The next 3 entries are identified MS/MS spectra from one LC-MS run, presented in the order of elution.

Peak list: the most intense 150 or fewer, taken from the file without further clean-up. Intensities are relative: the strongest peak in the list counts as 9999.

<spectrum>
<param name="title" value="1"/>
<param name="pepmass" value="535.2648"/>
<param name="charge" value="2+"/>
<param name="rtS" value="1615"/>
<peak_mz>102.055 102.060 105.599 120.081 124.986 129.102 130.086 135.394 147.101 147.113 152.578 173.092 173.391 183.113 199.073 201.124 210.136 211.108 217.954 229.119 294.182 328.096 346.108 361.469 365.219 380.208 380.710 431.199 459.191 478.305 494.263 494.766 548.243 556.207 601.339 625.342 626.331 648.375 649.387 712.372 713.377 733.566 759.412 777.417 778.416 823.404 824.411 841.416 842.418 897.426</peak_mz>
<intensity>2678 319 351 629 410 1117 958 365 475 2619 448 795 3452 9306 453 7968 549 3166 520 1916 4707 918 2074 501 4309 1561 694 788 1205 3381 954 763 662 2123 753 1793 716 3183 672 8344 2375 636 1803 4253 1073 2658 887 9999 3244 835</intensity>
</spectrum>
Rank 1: EVESM[Oxidation]LAFK
Estimated probability: 99%
Mods: oxidation on M5; Molecular formula: C47H76N10O16S; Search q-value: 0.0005
Fragment assignments: 147.113 -> y1+; 294.182 -> y2+; 365.219 -> y3+; 478.305 -> y4+; 625.342 -> y5+; 712.372 -> y6+; 841.416 -> y7+; 229.119 -> b2+; 129.102 -> y1-H2O+; 130.086 -> y1-NH3+; 648.375 -> y6-CH4SO+; 777.417 -> y7-CH4SO+; 823.404 -> y7-H2O+; 211.108 -> b2-H2O+; 102.055 -> a1+; 201.124 -> a2+; 120.081 -> immonium F; 713.377 -> y6+ isotope; 778.416 -> y7-CH4SO+ isotope; 824.411 -> y7-H2O+ isotope; 842.418 -> y7+ isotope

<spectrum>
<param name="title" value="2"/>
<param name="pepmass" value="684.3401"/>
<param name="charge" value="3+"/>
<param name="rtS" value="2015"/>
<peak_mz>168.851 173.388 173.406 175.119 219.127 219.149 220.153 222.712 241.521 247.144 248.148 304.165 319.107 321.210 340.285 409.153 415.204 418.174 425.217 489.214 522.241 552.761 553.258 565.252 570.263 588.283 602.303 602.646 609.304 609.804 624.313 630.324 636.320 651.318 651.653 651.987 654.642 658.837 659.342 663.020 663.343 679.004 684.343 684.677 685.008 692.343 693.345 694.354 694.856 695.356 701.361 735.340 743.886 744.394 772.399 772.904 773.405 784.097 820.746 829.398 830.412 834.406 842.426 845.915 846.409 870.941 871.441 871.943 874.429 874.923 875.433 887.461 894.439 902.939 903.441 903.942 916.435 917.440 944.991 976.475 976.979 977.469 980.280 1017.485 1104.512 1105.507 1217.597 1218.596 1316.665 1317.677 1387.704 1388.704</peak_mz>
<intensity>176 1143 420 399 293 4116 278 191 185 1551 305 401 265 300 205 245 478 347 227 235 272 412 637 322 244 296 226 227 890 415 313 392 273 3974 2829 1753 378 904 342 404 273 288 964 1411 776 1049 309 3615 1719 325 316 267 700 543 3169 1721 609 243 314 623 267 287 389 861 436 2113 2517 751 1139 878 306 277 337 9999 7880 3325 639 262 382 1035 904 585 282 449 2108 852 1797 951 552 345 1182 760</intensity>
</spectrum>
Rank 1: VFGGM[Oxidation]GVAVLSTSHGLMTDR
Estimated probability: 99%
Mods: oxidation on M5; Molecular formula: C87H143N25O28S2; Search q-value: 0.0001
Fragment assignments: 175.119 -> y1+; 522.241 -> y4+; 692.343 -> y6+; 829.398 -> y7+; 415.204 -> y7++; 916.435 -> y8+; 1017.485 -> y9+; 1104.512 -> y10+; 552.761 -> y10++; 1217.597 -> y11+; 609.304 -> y11++; 1316.665 -> y12+; 658.837 -> y12++; 1387.704 -> y13+; 694.354 -> y13++; 743.886 -> y14++; 772.399 -> y15++; 845.915 -> y16++; 874.429 -> y17++; 902.939 -> y18++; 976.475 -> y19++; 651.318 -> y19+++; 247.144 -> b2+; 304.165 -> b3+; 565.252 -> b6+; 735.340 -> b8+; 842.426 -> y17-CH4SO++; 870.941 -> y18-CH4SO++; 894.439 -> y18-NH3++; 219.149 -> a2+; 684.343 -> p+++; 319.107 -> int GGM[Oxidation]G; 409.153 -> int FGGM[Oxidation]; 220.153 -> a2+ isotope; 248.148 -> b2+ isotope; 609.804 -> y11++ isotope; 651.653 -> y19+++ isotope; 651.987 -> y19+++ 2nd isotope; 659.342 -> y12++ isotope; 684.677 -> p+++ isotope; 685.008 -> p+++ 2nd isotope; 693.345 -> y6+ isotope; 694.856 -> y13++ isotope; 695.356 -> y13++ 2nd isotope; 744.394 -> y14++ isotope; 772.904 -> y15++ isotope; 773.405 -> y15++ 2nd isotope; 846.409 -> y16++ isotope; 871.441 -> y18-CH4SO++ isotope; 871.943 -> y18-CH4SO++ 2nd isotope; 874.923 -> y17++ isotope; 875.433 -> y17++ 2nd isotope; 903.441 -> y18++ isotope; 903.942 -> y18++ 2nd isotope; 917.440 -> y8+ isotope; 976.979 -> y19++ isotope; 1105.507 -> y10+ isotope; 1218.596 -> y11+ isotope; 1317.677 -> y12+ isotope; 1388.704 -> y13+ isotope

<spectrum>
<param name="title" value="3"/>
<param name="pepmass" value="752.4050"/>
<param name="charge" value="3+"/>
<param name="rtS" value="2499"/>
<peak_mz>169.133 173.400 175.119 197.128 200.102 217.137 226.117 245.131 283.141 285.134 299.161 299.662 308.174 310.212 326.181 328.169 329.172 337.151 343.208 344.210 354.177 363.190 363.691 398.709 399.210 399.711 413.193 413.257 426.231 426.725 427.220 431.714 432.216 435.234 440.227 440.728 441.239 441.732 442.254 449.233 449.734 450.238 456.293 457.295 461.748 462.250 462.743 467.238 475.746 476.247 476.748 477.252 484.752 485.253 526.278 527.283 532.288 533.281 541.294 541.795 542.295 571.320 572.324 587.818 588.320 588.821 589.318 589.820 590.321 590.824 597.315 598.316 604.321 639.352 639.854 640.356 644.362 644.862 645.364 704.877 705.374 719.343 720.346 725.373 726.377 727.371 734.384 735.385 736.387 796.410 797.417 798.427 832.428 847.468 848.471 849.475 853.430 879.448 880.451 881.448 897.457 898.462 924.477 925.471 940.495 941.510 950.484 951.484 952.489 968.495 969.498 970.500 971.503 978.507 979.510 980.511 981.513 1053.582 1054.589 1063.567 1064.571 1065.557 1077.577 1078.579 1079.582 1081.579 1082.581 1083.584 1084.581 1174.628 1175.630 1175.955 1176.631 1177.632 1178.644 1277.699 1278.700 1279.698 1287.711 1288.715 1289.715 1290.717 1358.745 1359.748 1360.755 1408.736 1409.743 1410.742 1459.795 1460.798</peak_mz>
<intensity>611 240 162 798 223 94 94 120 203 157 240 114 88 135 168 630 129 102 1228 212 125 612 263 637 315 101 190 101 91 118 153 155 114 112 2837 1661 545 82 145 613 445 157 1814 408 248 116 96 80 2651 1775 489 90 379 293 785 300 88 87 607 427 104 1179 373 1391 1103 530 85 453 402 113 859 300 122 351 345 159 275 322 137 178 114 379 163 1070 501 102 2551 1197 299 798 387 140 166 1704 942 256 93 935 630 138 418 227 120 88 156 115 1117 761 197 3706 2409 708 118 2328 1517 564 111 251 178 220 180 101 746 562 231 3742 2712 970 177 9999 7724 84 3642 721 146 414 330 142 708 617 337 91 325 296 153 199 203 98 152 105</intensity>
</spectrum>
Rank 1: HFGAIAQATALPVMLYDIPAR
Estimated probability: 99%
Mods: none; Molecular formula: C104H163N27O27S; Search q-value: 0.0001
Fragment assignments: 175.119 -> y1+; 343.208 -> y3+; 456.293 -> y4+; 571.320 -> y5+; 734.384 -> y6+; 847.468 -> y7+; 978.507 -> y8+; 1077.577 -> y9+; 1174.628 -> y10+; 587.818 -> y10++; 1287.711 -> y11+; 644.362 -> y11++; 1358.745 -> y12+; 1459.795 -> y13+; 285.134 -> b2+; 413.193 -> b4+; 526.278 -> b5+; 597.315 -> b6+; 299.161 -> b6++; 725.373 -> b7+; 363.190 -> b7++; 796.410 -> b8+; 398.709 -> b8++; 897.457 -> b9+; 449.233 -> b9++; 968.495 -> b10+; 484.752 -> b10++; 1081.579 -> b11+; 541.294 -> b11++; 1277.699 -> b13+; 639.352 -> b13++; 1408.736 -> b14+; 704.877 -> b14++; 326.181 -> y3-NH3+; 879.448 -> b9-H2O+; 440.227 -> b9-H2O++; 950.484 -> b10-H2O+; 475.746 -> b10-H2O++; 1063.567 -> b11-H2O+; 532.288 -> b11-H2O++; 940.495 -> a10+; 1053.582 -> a11+; 169.133 -> int PV-CO; 197.128 -> int PV; 200.102 -> int AQ; 217.137 -> int ML-CO; 245.131 -> int ML; 310.212 -> int LPV; 328.169 -> int PVM; 719.343 -> int PVMLYD; 299.662 -> b6++ isotope; 329.172 -> int PVM isotope; 344.210 -> y3+ isotope; 363.691 -> b7++ isotope; 399.210 -> b8++ isotope; 399.711 -> b8++ 2nd isotope; 440.728 -> b9-H2O++ isotope; 449.734 -> b9++ isotope; 450.238 -> b9++ 2nd isotope; 457.295 -> y4+ isotope; 476.247 -> b10-H2O++ isotope; 476.748 -> b10-H2O++ 2nd isotope; 477.252 -> b10-H2O++ 3rd isotope; 485.253 -> b10++ isotope; 527.283 -> b5+ isotope; 541.795 -> b11++ isotope; 542.295 -> b11++ 2nd isotope; 572.324 -> y5+ isotope; 588.320 -> y10++ isotope; 588.821 -> y10++ 2nd isotope; 589.318 -> y10++ 3rd isotope; 598.316 -> b6+ isotope; 639.854 -> b13++ isotope; 640.356 -> b13++ 2nd isotope; 644.862 -> y11++ isotope; 645.364 -> y11++ 2nd isotope; 705.374 -> b14++ isotope; 720.346 -> int PVMLYD isotope; 726.377 -> b7+ isotope; 735.385 -> y6+ isotope; 736.387 -> y6+ 2nd isotope; 797.417 -> b8+ isotope; 798.427 -> b8+ 2nd isotope; 848.471 -> y7+ isotope; 849.475 -> y7+ 2nd isotope; 880.451 -> b9-H2O+ isotope; 881.448 -> b9-H2O+ 2nd isotope; 898.462 -> b9+ isotope; 951.484 -> b10-H2O+ isotope; 952.489 -> b10-H2O+ 2nd isotope; 969.498 -> b10+ isotope; 970.500 -> b10+ 2nd isotope; 971.503 -> b10+ 3rd isotope; 979.510 -> y8+ isotope; 980.511 -> y8+ 2nd isotope; 981.513 -> y8+ 3rd isotope; 1054.589 -> a11+ isotope; 1064.571 -> b11-H2O+ isotope; 1078.579 -> y9+ isotope; 1079.582 -> y9+ 2nd isotope; 1082.581 -> b11+ isotope; 1083.584 -> b11+ 2nd isotope; 1084.581 -> b11+ 3rd isotope; 1175.630 -> y10+ isotope; 1176.631 -> y10+ 2nd isotope; 1177.632 -> y10+ 3rd isotope; 1278.700 -> b13+ isotope; 1279.698 -> b13+ 2nd isotope; 1288.715 -> y11+ isotope; 1289.715 -> y11+ 2nd isotope; 1290.717 -> y11+ 3rd isotope; 1359.748 -> y12+ isotope; 1360.755 -> y12+ 2nd isotope; 1409.743 -> b14+ isotope; 1410.742 -> b14+ 2nd isotope; 1460.798 -> y13+ isotope

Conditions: Sample source (organism): Ferrimicrobium acidiphilum DSM 19497. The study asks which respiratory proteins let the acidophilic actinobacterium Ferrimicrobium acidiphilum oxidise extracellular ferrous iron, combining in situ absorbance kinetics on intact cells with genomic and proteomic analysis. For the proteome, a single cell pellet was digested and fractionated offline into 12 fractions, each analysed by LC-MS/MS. Recorded for this sample: run type: fraction series; strain: DSM 19497; material: cells; fraction: basic reverse phase fraction 05. Digested with trypsin. The instrument was Orbitrap Fusion, and the fragmentation method was HCD.